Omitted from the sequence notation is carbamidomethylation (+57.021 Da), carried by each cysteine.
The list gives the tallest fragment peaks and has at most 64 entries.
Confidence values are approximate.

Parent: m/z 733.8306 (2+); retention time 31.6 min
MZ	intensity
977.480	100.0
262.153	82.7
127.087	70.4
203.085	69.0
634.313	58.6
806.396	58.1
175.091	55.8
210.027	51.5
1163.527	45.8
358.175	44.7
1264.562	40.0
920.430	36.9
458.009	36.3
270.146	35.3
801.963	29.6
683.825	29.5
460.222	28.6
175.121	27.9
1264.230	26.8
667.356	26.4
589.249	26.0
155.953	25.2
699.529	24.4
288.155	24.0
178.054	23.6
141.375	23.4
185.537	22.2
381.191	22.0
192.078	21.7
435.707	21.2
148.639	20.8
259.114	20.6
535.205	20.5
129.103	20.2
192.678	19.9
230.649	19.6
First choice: AMTGEGNATGSLDSR
Assignment confidence: very high
Modifications: none; Monoisotopic mass: 1465.6467 Da; Mass error: -0.1 ppm; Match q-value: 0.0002; Organism: Marchantia polymorpha; Order not fixed by the main ion series: A1-M2, G4-E5, A8-T9, G10-D13
Annotation: a2 175.091, y1 175.121, b2 203.085, y2 262.153, y6 634.313, y8 806.396, y9 920.430, y10 977.480, y12 1163.527, y13 1264.562

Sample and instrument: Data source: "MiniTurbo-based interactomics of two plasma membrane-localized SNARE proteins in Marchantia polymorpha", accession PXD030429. Sample: Marchantia polymorpha. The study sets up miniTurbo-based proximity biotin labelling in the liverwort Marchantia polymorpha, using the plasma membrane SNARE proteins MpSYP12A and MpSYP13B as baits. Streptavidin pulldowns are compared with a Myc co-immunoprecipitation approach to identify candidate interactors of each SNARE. The digestion used trypsin. Spectra were recorded on Q Exactive using HCD fragmentation.